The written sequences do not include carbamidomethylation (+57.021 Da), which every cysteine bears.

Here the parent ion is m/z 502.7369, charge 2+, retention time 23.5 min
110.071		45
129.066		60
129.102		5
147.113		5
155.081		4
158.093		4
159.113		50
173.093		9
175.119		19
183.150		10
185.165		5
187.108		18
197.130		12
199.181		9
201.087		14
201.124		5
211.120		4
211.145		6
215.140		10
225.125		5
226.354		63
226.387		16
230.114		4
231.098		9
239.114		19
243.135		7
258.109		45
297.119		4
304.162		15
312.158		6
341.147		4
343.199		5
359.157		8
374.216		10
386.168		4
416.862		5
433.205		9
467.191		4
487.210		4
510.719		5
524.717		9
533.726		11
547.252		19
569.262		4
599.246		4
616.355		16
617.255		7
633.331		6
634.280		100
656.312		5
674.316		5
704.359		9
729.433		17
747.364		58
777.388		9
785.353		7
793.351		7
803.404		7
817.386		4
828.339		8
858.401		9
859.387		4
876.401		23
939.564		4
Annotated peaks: {"634.280": "y5", "129.066": "b2", "747.364": "y6", "258.109": "b3", "876.401": "y7", "547.252": "y4", "175.119": "y1", "304.162": "y2", "201.087": "int(AE)", "215.140": "int(EL-CO)", "173.093": "int(AE-CO)", "858.401": "y7-H2O", "433.205": "y3", "617.255": "y5-NH3", "243.135": "int(EL)", "201.124": "int(LS)", "225.125": "int(EL-H2O)", "230.114": "a3", "158.093": "y1-NH3", "859.387": "y7-NH3"}
Candidate peptides:
* GAELSNEER [99%]
Chemical formula: C39H65N13O18
Error: +2.2 ppm
Cleavages seen: 7 of 8
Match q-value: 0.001
Observed mass: 1003.459 Da
Order not fixed by the main ion series: G1-A2

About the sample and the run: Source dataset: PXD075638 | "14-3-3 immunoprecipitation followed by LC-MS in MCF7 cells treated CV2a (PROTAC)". Source species: Homo sapiens. Experimental condition: strain: MCF7; material: cells; extract: pan-14-3-3 immunoprecipitation. Proteolysis was carried out with trypsin. Measured on Orbitrap Exploris 480 (HCD).